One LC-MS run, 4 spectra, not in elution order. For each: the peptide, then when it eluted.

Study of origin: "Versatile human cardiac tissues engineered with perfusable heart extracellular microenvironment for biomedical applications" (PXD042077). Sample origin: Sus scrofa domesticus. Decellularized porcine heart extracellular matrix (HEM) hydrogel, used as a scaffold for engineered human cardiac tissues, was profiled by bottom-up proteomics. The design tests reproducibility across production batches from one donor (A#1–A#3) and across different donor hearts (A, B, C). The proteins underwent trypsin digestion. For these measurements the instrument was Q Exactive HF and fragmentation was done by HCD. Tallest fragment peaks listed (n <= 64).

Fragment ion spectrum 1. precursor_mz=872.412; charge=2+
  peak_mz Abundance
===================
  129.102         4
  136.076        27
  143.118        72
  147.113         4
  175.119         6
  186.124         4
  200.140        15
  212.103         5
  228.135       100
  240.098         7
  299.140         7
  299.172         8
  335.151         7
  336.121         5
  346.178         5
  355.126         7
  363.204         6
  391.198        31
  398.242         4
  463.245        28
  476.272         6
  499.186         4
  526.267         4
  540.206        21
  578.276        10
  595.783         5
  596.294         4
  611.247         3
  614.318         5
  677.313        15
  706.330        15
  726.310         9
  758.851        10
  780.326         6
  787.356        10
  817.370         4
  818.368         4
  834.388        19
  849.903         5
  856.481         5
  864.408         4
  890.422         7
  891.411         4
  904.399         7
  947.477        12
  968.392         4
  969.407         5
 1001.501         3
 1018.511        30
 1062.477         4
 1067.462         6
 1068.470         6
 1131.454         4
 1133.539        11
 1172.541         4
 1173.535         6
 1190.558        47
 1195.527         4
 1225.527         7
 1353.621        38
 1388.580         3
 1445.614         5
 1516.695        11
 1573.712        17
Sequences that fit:
1. [Carbamidomethyl]-LGYYGDALQQDC[Carbamidomethyl]RK - 0.85
Peaks accounted for: 228.135 = b2+ | 143.118 = a1+ | 1190.558 = y10+ | 1353.621 = y11+ | 391.198 = b3+ | 1018.511 = y8+ | 463.245 = y3+ | 136.076 = Imm-Y | 834.388 = y6+ | 1573.712 = y13+ | 677.313 = y11++ | 706.330 = y5+ | 200.140 = a2+ | 947.477 = y7+ | 1516.695 = y12+ | 1133.539 = y9+ | 787.356 = y13++ | 758.851 = y12++ | 578.276 = y4+ | 726.310 = b6+ | 1173.535 = y10-NH3+ | 363.204 = a3+ | 336.121 = int. YGD | 595.783 = y10++ | 499.186 = int. YYGD | 1172.541 = y10-H2O+ | 129.102 = y1-H2O+ | 818.368 = y6-NH3+ isotope | 817.370 = y6-NH3+ | 147.113 = y1+
Recorded at 32.6 min

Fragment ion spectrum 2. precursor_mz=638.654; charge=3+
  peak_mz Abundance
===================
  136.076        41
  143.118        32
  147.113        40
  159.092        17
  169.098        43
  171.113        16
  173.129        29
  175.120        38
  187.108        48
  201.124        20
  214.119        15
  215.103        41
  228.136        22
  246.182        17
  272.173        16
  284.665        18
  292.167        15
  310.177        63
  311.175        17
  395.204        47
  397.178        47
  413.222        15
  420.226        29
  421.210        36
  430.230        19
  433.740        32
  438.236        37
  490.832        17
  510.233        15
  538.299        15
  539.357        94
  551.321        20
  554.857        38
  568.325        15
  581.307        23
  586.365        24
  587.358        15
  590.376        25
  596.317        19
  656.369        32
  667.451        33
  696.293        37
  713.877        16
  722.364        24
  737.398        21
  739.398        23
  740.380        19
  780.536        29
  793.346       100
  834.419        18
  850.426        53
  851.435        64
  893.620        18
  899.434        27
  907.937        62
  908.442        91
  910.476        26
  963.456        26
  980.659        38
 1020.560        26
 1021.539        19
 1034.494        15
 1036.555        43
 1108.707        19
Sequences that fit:
1. VDGSEDFKK[Carbamidomethyl]NWIQYK - 0.85
Peaks accounted for: 908.442 = y14++ isotope | 851.435 = y6+ | 310.177 = y2+ | 907.937 = y14++ | 850.426 = y13++ | 187.108 = a2+ | 1036.555 = y7+ | 136.076 = Imm-Y | 215.103 = b2+ | 147.113 = y1+ | 438.236 = y3+ | 421.210 = y3-NH3+ | 656.369 = y9++ | 420.226 = y3-H2O+ | 899.434 = y14-NH3++ | 737.398 = y5+ | 551.321 = y4+ | 834.419 = y6-NH3+ | 159.092 = Imm-W | 713.877 = y10++ | 292.167 = y2-H2O+
Recorded at 33.5 min

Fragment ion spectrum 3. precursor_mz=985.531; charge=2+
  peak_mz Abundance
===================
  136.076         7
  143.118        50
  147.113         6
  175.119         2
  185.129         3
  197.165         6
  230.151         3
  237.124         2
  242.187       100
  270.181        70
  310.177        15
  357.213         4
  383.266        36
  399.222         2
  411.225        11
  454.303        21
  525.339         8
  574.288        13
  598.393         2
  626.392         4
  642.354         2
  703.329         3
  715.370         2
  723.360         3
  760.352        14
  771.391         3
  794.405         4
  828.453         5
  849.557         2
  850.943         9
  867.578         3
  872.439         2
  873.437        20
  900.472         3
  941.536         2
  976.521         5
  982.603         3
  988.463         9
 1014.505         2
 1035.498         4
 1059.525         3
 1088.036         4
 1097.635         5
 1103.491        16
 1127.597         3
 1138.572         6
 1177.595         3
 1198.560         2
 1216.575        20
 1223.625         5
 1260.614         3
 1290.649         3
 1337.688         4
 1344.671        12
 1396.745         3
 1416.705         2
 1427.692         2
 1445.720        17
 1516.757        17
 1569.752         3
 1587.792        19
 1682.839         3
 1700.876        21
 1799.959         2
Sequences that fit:
1. [Carbamidomethyl]-LVIAATKLDDIGEYTYK - 0.90
Peaks accounted for: 242.187 = a2+ | 270.181 = b2+ | 143.118 = a1+ | 383.266 = b3+ | 1700.876 = y15+ | 454.303 = b4+ | 1216.575 = y10+ | 873.437 = y7+ | 1587.792 = y14+ | 1516.757 = y13+ | 1445.720 = y12+ | 1103.491 = y9+ | 310.177 = y2+ | 760.352 = y6+ | 574.288 = y4+ | 1344.671 = y11+ | 411.225 = y3+ | 988.463 = y8+ | 850.943 = y15++ | 525.339 = b5+ | 136.076 = Imm-Y | 147.113 = y1+ | 976.521 = prec-H2O++ | 794.405 = y14++ | 626.392 = b6+ | 357.213 = int. KLD | 982.603 = b9+ | 230.151 = int. TK | 723.360 = y12++ | 185.129 = int. IA | 900.472 = y16++ | 703.329 = y5+ | 1198.560 = y10-H2O+ | 598.393 = a6+ | 1799.959 = y16+ | 849.557 = b8-H2O+
Recorded at 39.5 min

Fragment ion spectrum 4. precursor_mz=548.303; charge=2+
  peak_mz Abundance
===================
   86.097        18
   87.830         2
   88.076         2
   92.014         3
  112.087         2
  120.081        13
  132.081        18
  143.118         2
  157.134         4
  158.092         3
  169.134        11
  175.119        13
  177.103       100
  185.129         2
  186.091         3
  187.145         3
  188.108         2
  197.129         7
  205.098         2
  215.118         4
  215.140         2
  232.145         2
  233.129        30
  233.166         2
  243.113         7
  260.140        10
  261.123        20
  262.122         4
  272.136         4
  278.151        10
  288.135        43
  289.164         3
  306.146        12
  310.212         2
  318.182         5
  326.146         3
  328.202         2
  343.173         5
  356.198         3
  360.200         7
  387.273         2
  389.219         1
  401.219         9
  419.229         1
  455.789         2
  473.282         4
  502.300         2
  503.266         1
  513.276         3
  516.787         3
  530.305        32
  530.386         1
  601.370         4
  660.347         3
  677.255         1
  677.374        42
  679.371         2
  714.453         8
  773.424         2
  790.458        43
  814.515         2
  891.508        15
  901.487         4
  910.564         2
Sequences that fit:
1. [Carbamidomethyl]-FTLFGIANR - 0.90
Peaks accounted for: 177.103 = a1+ | 790.458 = y7+ | 288.135 = b2-H2O+ | 677.374 = y6+ | 530.305 = y5+ | 86.097 = Imm-L/I | 891.508 = y8+ | 120.081 = Imm-F | 175.119 = y1+ | 306.146 = b2+ | 278.151 = a2+ | 401.219 = b3-H2O+ | 197.129 = int. TL-H2O | 360.200 = y3+ | 343.173 = y3-NH3+ | 318.182 = int. LFG | 157.134 = int. IA-CO | 272.136 = y2-NH3+ | 473.282 = y4+ | 660.347 = y6-NH3+ | 158.092 = y1-NH3+ | 187.145 = int. TL-CO | 513.276 = y5-NH3+ | 289.164 = y2+ | 773.424 = y7-NH3+ | 215.140 = int. TL | 112.087 = Imm-R-NH3 | 205.098 = b1+ | 185.129 = int. IA | 419.229 = b3+ | 389.219 = int. FGIA
Recorded at 43.7 min